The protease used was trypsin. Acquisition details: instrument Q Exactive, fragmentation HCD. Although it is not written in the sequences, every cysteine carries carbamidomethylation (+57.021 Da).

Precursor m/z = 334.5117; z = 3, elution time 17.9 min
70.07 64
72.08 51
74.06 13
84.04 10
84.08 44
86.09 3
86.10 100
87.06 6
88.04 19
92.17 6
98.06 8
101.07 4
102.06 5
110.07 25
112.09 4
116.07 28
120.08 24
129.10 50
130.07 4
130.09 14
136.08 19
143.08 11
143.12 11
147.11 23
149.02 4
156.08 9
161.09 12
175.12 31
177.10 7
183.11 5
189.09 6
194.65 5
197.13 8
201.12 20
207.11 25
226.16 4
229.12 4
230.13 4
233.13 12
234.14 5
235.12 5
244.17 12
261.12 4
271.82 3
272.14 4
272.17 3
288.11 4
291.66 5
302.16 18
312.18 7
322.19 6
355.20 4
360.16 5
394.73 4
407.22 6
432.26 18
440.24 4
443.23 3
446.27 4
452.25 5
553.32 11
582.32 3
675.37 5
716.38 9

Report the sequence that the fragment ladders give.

In neutral form, the 3+ precursor at m/z 334.5117 has a mass of 1000.513 Da.

y ions in order from the C-terminus, measured from water plus a proton (19.018):
y1 175.12: +156.10 = R
y2 312.18: +137.06 = H
y3 440.24: +128.06 = Q
y4 553.32: +113.08 = L/I
y5 716.38: +163.06 = Y
Mass difference, last y ion to MH+: 285.14 = tentatively E + R, or V + W, order unknown

Putting the steps together: (285.14 Da)YLQHR. This is not a full sequence. L stands for leucine or isoleucine, which have the same mass.

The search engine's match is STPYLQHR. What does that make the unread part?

STP accounts for the 285.14 gap (calc. 285.132).
Peptide mass: 1000.509 Da (calculated).

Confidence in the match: firm, 99%
Identified fragments: 175.12 -> y1+ +R, 312.18 -> y2+ +H, 440.24 -> y3+ +Q, 553.32 -> y4+ +L, 716.38 -> y5+ +Y, 407.22 -> y6++ +P, 271.82 -> y6+++, 189.09 -> b2+ +ST, 161.09 -> a2+, 70.07 -> imm P, 74.06 -> imm T, 84.04 -> imm Q-NH3, 86.10 -> imm L/I, 101.07 -> imm Q, 110.07 -> imm H, 112.09 -> imm R-NH3, 136.08 -> imm Y